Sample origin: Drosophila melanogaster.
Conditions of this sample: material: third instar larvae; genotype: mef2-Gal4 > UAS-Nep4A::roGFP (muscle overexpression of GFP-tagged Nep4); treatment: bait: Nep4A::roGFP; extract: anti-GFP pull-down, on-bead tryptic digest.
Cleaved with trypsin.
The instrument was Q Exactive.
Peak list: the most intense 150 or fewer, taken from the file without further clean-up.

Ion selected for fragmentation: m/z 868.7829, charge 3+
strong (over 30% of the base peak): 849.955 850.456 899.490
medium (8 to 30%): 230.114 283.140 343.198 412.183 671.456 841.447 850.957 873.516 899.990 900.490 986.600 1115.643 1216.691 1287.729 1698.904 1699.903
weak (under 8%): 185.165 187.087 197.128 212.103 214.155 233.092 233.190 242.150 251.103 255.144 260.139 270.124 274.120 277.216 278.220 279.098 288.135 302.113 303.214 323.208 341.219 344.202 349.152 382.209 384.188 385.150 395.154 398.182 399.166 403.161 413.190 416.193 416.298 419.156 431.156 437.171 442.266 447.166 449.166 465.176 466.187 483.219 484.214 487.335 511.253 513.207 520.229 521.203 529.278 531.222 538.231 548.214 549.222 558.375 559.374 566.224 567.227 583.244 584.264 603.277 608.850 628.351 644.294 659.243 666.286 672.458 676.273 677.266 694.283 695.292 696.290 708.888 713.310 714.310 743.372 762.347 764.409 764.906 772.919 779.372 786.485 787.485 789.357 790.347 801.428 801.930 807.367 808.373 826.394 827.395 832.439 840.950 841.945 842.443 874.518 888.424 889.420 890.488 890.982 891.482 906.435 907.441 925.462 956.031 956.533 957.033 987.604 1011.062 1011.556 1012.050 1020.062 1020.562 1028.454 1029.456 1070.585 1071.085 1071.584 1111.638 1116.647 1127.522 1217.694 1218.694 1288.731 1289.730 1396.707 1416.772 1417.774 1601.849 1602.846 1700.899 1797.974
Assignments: 303.214 = y2 +KR | 416.298 = y3 +I | 487.335 = y4 +A | 558.375 = y5 +A | 671.456 = y6 +L | 786.485 = y7 +D | 873.516 = y8 +S | 986.600 = y9 +I | 1115.643 = y10 +E | 1216.691 = y11 +T | 608.850 = y11^2+ | 1287.729 = y12 +A | 1416.772 = y13 +E | 708.888 = y13^2+ | 772.919 = y14^2+ +Q | 1601.849 = y15 +G | 801.428 = y15^2+ | 1698.904 = y16 +P | 849.955 = y16^2+ | 1797.974 = y17 +V | 899.490 = y17^2+ | 956.031 = y18^2+ +I | 1020.062 = y19^2+ +Q | 1070.585 = y20^2+ +T | 279.098 = b2 +YD | 465.176 = b3 +W | 566.224 = b4 +T | 694.283 = b5 +Q | 807.367 = b6 +I | 906.435 = b7 +V | 764.409 = y14-NH3^2+ | 840.950 = y16-H2O^2+ | 890.488 = y17-H2O^2+ | 1011.062 = y19-H2O^2+ | 1011.556 = y19-NH3^2+ | 447.166 = b3-H2O | 548.214 = b4-H2O | 676.273 = b5-H2O | 789.357 = b6-H2O | 790.347 = b6-NH3 | 888.424 = b7-H2O | 251.103 = a2 | 538.231 = a4 | 666.286 = a5 | 779.372 = a6 | 197.128 = internal-VP | 212.103 = internal-TQ-H2O | 214.155 = internal-QI-CO | 230.114 = internal-TQ | 242.150 = internal-QI | 260.139 = internal-WT-CO | 270.124 = internal-WT-H2O | 274.120 = internal-DW-CO | 283.140 = internal-PGQ | 288.135 = internal-WT | 302.113 = internal-DW | 341.219 = internal-QIV | 343.198 = internal-TQI | 382.209 = internal-VPGQ | 385.150 = internal-DWT-H2O | 398.182 = internal-WTQ-H2O | 403.161 = internal-DWT | 412.183 = internal-PGQE | 416.193 = internal-WTQ | 442.266 = internal-TQIV | 483.219 = internal-PGQEA | 529.278 = internal-WTQI | 531.222 = internal-DWTQ | 584.264 = internal-PGQEAT | 344.202 = internal-TQI 13C | 413.190 = internal-PGQE 13C | 549.222 = b4-H2O 13C | 559.374 = y5 13C | 567.227 = b4 13C | 672.458 = y6 13C | 695.292 = b5 13C | 696.290 = b5 13C2 | 764.906 = y14-NH3^2+ 13C | 787.485 = y7 13C | 801.930 = y15^2+ 13C | 808.373 = b6 13C | 841.447 = y16-H2O^2+ 13C | 841.945 = y16-H2O^2+ 13C2 | 842.443 = y16-H2O^2+ 13C3 | 850.456 = y16^2+ 13C | 850.957 = y16^2+ 13C2 | 874.518 = y8 13C | 889.420 = b7-H2O 13C | 890.982 = y17-H2O^2+ 13C | 891.482 = y17-H2O^2+ 13C2 | 899.990 = y17^2+ 13C | 900.490 = y17^2+ 13C2 | 907.441 = b7 13C | 956.533 = y18^2+ 13C | 957.033 = y18^2+ 13C2 | 987.604 = y9 13C | 1012.050 = y19-NH3^2+ 13C | 1020.562 = y19^2+ 13C | 1071.085 = y20^2+ 13C | 1071.584 = y20^2+ 13C2 | 1116.647 = y10 13C | 1217.694 = y11 13C | 1218.694 = y11 13C2 | 1288.731 = y12 13C | 1289.730 = y12 13C2 | 1417.774 = y13 13C | 1602.846 = y15 13C | 1699.903 = y16 13C | 1700.899 = y16 13C2
Assignment: YDWTQIVPGQEATEISDLAAIKR, 99%
PTMs: none
Molecular formula: C116H182N30O38
Explained intensity: 92%
Backbone bonds with an ion: 20 of 22
Observed mass: 2603.327 Da
Order not fixed by the main ion series: Y1-D2, K22-R23